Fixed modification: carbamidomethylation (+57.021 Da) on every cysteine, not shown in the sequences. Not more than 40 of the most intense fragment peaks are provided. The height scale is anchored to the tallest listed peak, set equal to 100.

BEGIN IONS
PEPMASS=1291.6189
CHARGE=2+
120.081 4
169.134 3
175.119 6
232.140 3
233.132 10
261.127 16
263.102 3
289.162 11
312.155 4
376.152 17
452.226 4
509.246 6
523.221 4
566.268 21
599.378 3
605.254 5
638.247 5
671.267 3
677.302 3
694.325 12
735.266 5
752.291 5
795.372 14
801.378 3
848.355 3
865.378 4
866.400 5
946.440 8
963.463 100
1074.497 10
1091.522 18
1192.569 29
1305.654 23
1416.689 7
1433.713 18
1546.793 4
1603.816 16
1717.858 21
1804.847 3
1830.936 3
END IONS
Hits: {"M[+15.9949]LDFN[+0.9840]NINGLQLTQPATQGGYGGR": "95%"}
Mods: oxidation on M1 and deamidation on N5
Elemental formula: C110H172N32O38S
Calculated monoisotopic mass: 2581.2231 Da
Precursor mass error: +0.1 ppm
Cleavages seen: 21 of 23
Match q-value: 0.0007
Precursor neutral mass: 2581.223 Da
Order not fixed by the main ion series: M1-L2, P15-A16
Marked peaks:
120.081	imm. F
175.119	y1
232.140	y2
233.132	a2
261.127	b2
263.102	internal DF
289.162	y3
312.155	b3-CH4SO
376.152	b3
452.226	y4
509.246	y5
523.221	b4
566.268	y6
638.247	b5
677.302	y7-NH3
694.325	y7
735.266	b6-NH3
752.291	b6
795.372	y8
801.378	b7-CH4SO
848.355	b7-NH3
865.378	b7
946.440	y10-NH3
963.463	y10
1074.497	y11-NH3
1091.522	y11
1192.569	y12
1305.654	y13
1416.689	y14-NH3
1433.713	y14
1546.793	y15
1603.816	y16
1717.858	y17
1830.936	y18

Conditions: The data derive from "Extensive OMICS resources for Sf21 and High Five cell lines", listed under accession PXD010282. The study covers Spodoptera frugiperda and Trichoplusia ni. Sample conditions: strain: Sf21; material: cells; extract: tryptic peptides, high pH reversed-phase prefractionated; method: MaxQuant Andromeda peak list, HCD FTMS. Digest: trypsin. Processing: isotope clusters collapsed and converted to charge 1; other peaks left as measured.